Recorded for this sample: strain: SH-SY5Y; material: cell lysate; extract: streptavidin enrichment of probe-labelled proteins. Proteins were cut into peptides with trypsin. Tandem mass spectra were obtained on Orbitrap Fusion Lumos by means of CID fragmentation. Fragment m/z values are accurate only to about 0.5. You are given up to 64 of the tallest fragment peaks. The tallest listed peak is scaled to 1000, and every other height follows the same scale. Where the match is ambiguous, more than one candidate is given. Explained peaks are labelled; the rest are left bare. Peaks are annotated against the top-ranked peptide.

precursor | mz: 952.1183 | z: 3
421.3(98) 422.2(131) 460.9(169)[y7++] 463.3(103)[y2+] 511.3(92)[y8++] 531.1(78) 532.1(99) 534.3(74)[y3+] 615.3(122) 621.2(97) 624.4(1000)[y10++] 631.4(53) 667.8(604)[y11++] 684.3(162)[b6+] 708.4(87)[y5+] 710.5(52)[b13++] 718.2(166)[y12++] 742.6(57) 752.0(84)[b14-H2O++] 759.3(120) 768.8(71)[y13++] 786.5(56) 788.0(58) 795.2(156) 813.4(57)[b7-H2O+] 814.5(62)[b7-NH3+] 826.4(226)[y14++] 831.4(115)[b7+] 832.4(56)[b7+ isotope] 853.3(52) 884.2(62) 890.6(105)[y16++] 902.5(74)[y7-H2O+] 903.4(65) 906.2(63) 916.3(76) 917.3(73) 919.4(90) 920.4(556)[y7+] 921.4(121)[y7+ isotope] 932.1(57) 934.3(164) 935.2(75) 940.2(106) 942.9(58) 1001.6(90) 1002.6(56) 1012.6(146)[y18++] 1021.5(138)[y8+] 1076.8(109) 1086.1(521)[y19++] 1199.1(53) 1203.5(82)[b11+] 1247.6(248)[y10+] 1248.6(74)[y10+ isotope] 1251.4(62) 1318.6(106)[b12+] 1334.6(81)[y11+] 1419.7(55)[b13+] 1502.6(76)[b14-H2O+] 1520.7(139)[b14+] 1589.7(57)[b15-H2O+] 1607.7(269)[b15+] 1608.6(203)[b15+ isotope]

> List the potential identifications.
1. QSQIQVFEDGADTTSPETPDSSASK[TMT6plex] | confident, 99%

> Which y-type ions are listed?
y2, y3, y5, y7, y8, y10, y11, y12, y13, y14, y16, y18 and y19.

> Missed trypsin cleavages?
None present.

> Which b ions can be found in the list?
b6, b7, b11, b12, b13, b14 and b15.